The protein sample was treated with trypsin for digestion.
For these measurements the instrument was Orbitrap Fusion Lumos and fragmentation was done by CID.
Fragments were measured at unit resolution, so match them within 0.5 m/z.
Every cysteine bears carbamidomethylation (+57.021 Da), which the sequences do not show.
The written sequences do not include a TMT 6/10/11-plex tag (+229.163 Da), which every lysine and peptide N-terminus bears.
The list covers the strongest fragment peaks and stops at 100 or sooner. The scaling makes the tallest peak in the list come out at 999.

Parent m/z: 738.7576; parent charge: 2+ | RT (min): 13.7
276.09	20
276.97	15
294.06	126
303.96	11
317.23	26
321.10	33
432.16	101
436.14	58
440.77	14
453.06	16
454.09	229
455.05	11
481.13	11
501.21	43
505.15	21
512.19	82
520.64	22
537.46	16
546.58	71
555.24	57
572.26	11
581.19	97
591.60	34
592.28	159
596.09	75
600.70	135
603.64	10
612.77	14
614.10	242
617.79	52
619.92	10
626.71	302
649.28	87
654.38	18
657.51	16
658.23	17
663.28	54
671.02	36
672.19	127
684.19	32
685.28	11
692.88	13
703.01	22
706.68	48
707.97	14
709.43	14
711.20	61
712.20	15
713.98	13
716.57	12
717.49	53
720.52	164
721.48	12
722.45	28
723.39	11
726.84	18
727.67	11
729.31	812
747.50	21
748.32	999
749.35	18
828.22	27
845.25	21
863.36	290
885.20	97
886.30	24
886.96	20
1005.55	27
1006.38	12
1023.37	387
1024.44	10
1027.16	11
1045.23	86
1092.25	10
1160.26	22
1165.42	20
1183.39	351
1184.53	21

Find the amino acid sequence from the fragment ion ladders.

At charge 2+, a precursor m/z of 738.7576 gives a neutral mass of 1475.501 Da.

Start at 19.018 (water plus a proton) and follow the y series from the C-terminus:
y2 294.06: +275.04 = a gap that fits C(+57.02) + D, or F + Q, or M(+15.99) + Q (order open)
y3 454.09: +160.03 = C(+57.02)
y4 614.10: +160.01 = C(+57.02)
y6 828.22: +214.12 = a gap that fits D + V, or L/I + T (order open)
y7 885.20: +56.98 = G
y8 1045.23: +160.03 = C(+57.02)
y9 1160.26: +115.03 = D
Last y ion to MH+: 316.25 = S with the terminal +229.16

The b series is read from the N-terminus and starts from a proton (1.007):
b1 317.23: +316.22 = S with the terminal +229.16
b2 432.16: +114.93 = D
b3 592.28: +160.12 = C(+57.02)
b4 649.28: +57.00 = G
b5 748.32: +99.04 = V
b6 863.36: +115.04 = D
b7 1023.37: +160.01 = C(+57.02)
b8 1183.39: +160.02 = C(+57.02)
Last b ion to MH+ minus water: 275.11 = a gap that fits C(+57.02) + D, or F + Q, or M(+15.99) + Q (order open)

Sequence with mass gaps: SDCGVDCC<gap 275.04>.

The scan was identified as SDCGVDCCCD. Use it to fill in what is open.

Gap 275.04 -> C[+57.0215]D (275.058)
Its calculated mass is 1475.499 Da, and the precursor gives 1475.501.

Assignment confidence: 99%
Labelled peaks:
y2 294.06
b1 317.23
b2 432.16
y3-H2O 436.14
y3 454.09
y3 13C 455.05
b3 592.28
y4-H2O 596.09
y4 614.10
b4 649.28
y5-H2O 711.20
y5-H2O 13C 712.20
b5 748.32
b5 13C 749.35
y6 828.22
b6-H2O 845.25
b6 863.36
y7 885.20
y7 13C 886.30
b7 1023.37
b7 13C 1024.44
y8 1045.23
y9 1160.26
b8 1183.39
b8 13C 1184.53